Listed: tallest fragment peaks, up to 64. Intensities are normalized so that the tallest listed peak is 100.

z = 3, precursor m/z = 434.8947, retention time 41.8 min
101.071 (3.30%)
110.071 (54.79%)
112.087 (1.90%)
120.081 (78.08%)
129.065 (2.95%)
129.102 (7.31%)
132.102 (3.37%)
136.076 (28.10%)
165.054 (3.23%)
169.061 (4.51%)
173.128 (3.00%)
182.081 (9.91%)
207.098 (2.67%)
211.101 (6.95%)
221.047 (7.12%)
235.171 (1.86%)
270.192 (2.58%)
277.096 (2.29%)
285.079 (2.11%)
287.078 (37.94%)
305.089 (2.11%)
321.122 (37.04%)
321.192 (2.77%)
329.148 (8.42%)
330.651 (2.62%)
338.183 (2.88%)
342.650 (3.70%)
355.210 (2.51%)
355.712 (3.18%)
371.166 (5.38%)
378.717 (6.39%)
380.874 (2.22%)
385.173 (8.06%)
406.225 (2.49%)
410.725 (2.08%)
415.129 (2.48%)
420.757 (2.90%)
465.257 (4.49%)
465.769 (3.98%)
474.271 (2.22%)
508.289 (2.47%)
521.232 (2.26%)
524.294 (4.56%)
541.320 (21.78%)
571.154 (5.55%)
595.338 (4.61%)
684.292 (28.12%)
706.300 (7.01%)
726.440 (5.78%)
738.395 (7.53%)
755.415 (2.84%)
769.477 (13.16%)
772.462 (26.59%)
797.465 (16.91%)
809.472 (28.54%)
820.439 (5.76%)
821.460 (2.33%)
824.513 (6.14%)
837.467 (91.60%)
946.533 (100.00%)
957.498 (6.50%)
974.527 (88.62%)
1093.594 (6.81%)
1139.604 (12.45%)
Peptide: RLRDAPQHFY, high
PTMs: none | Theoretical neutral mass: 1301.6629 Da | Matched intensity: 62% | Bonds covered: 6 of 9 | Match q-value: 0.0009 | Organism: Homo sapiens | Observed mass: 1301.662 Da | Residues whose order the peaks leave open: R1-L2, R3-D4, A5-P6
Explained peaks: 101.071 [imm Q] | 110.071 [imm H] | 112.087 [imm R-NH3] | 120.081 [imm F] | 136.076 [imm Y] | 182.081 [y1] | 270.192 [b2] | 329.148 [y2] | 355.210 [b6++] | 410.725 [b7-NH3++] | 524.294 [b4-NH3] | 541.320 [b4] | 809.472 [a7] | 820.439 [b7-NH3] | 837.467 [b7] | 946.533 [a8] | 957.498 [b8-NH3] | 974.527 [b8]

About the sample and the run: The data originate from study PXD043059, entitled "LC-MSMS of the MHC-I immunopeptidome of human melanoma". The sample was prepared from Homo sapiens. Experimental condition: extract: MHC class I immunoprecipitated peptides. No digest: the peptides were measured without adding a protease. Recorded on orbitrap.